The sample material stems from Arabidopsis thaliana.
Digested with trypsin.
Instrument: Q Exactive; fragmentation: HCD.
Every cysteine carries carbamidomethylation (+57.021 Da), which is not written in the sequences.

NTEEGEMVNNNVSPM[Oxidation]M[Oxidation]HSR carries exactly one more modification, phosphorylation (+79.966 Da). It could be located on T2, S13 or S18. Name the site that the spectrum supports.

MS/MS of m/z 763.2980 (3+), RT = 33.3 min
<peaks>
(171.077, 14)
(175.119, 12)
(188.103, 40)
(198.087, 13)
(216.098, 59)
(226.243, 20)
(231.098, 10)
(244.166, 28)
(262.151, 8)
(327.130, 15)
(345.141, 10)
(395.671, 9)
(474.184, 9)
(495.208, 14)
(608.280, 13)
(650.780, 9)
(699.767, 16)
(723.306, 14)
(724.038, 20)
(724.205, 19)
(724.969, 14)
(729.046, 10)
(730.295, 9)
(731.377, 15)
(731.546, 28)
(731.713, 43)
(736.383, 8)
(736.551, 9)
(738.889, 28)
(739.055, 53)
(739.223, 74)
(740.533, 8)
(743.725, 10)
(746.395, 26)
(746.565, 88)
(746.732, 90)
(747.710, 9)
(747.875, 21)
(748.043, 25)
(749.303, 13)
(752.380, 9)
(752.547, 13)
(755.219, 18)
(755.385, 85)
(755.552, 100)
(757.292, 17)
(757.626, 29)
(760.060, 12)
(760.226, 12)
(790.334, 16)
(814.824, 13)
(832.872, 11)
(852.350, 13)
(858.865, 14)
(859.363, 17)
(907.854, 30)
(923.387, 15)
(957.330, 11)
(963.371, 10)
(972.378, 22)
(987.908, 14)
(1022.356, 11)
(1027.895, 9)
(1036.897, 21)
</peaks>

The modification sits at S13, so the peptide is NTEEGEMVNNNVS[Phospho]PM[Oxidation]M[Oxidation]HSR. Putting the modification on S13 matches y2 at 262.151, y6++ at 395.671 and y6 at 790.334; putting it on S18 does not. Checked against b2 at 216.098, y15++ at 907.854 and y16++ at 972.378: S13 fits, no fit for T2.

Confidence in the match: 99%
Marked peaks: y1 at 175.119, y2 at 262.151, y6 at 790.334, y6++ at 395.671, y7 at 957.330, y11++ at 699.767, y12++ at 749.303, y13++ at 814.824, y15++ at 907.854, y16++ at 972.378, y17++ at 1036.897, b2 at 216.098, b3 at 345.141, b4 at 474.184, y7-H3PO4 at 859.363, y11-H3PO4++ at 650.780, y15-H3PO4++ at 858.865, y16-H3PO4++ at 923.387, y16-H2O++ at 963.371, y17-H3PO4++ at 987.908, y17-H2O++ at 1027.895, b2-H2O at 198.087, b3-H2O at 327.130, a2 at 188.103, parent-H2O+++ at 757.292, parent-NH3+++ at 757.626